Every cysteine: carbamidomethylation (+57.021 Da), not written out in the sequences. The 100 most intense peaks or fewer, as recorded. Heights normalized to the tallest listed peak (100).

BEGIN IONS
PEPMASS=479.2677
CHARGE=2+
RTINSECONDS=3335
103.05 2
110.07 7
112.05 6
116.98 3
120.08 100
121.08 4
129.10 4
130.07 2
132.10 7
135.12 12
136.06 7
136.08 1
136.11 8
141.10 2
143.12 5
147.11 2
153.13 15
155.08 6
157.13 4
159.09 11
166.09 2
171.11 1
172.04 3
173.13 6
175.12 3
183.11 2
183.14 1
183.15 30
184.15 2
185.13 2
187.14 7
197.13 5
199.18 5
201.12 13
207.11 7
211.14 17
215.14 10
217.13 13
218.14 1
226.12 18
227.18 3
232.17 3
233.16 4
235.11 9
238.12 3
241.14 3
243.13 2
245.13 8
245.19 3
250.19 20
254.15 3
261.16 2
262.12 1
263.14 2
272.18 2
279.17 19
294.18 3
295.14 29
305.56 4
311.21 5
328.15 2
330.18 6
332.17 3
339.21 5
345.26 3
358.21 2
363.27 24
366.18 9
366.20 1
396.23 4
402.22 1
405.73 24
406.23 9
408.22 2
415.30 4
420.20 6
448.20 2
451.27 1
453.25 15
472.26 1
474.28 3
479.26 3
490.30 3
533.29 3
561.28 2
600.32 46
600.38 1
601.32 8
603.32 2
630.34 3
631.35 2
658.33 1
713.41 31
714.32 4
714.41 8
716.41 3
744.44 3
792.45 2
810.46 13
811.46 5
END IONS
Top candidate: FPLFGGWK(+6.02)
Confidence in the match: 99%
Not ruled out: nothing close
Elemental formula: C44[13C]6H66N10O9
Precursor mass error: -0.7 ppm
Intensity explained: 53%
Bond coverage: 7 of 7
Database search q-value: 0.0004
Observed mass: 956.521 Da
Residues whose order the peaks leave open: none
Assignments: 120.08 F immonium, 121.08 F immonium iso1, 135.12 y1-H2O, 136.11 y1-NH3, 153.13 y1, 159.09 W immonium, 183.15 int(PL-CO), 184.15 int(PL-CO) iso1, 211.14 int(PL), 217.13 a2, 218.14 a2 iso1, 233.16 int(LF-CO), 245.13 b2, 261.16 int(LF), 262.12 int(FGG), 339.21 y2, 358.21 b3, 396.23 y3, 405.73 y7++, 406.23 y7++ iso1, 448.20 int(FGGW), 453.25 y4, 472.26 int(PLFGG), 600.32 y5, 601.32 y5 iso1, 658.33 int(PLFGGW), 713.41 y6, 714.41 y6 iso1, 810.46 y7, 811.46 y7 iso1

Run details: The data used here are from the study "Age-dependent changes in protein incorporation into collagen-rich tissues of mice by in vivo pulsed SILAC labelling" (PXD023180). The sample was sourced from Mus musculus. Experimental condition: treatment: pulsed SILAC heavy lysine diet. Proteolysis: trypsin. The fragmentation method was HCD.